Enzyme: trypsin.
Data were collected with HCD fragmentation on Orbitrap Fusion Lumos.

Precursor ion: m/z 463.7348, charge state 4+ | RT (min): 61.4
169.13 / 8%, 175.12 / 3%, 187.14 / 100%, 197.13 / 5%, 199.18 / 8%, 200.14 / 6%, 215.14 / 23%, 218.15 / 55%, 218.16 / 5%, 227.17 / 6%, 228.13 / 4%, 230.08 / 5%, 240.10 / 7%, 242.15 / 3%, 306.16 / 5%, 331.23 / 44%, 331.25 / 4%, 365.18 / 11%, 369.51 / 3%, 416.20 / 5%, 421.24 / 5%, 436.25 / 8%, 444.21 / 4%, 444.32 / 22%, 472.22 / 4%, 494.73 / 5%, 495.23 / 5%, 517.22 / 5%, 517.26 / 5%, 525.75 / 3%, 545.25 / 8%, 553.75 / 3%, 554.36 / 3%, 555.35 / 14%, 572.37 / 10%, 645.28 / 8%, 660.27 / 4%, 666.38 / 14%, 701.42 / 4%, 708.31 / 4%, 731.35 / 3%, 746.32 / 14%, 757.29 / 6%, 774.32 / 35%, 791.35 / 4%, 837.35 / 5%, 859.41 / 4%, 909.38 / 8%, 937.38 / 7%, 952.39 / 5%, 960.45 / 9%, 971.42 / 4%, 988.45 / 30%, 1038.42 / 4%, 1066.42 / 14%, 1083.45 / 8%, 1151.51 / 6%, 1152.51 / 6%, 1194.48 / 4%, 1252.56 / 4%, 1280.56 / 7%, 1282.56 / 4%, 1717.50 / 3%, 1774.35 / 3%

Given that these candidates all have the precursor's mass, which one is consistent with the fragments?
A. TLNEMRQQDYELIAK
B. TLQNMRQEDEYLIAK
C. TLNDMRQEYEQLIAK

C fits best. Ion matches (b and y): 4 for A, 4 for B and 13 for C.

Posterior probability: 0.99
Assignments: 187.14 [a_2] | 218.15 [y_2] | 331.23 [y_3] | 988.45 [b_8] | 215.14 [b_2] | 444.32 [y_4] | 555.35 [y_5-NH3] | 572.37 [y_5] | 960.45 [a_8] | 199.18 [internal-LI-CO] | 545.25 [internal-MRQE] | 1280.56 [b_10] | 1152.51 [b_9 13C] | 227.17 [internal-LI] | 1151.51 [b_9] | 200.14 [y_2-H2O] | 197.13 [b_2-H2O] | 517.22 [internal-NDMR] | 495.23 [b_8++ 13C] | 230.08 [internal-ND] | 416.20 [internal-MRQ] | 494.73 [b_8++] | 701.42 [y_6] | 971.42 [b_8-NH3] | 1252.56 [a_10] | 444.21 [b_4] | 859.41 [b_7] | 228.13 [internal-LN] | 731.35 [b_6] | 242.15 [internal-QL]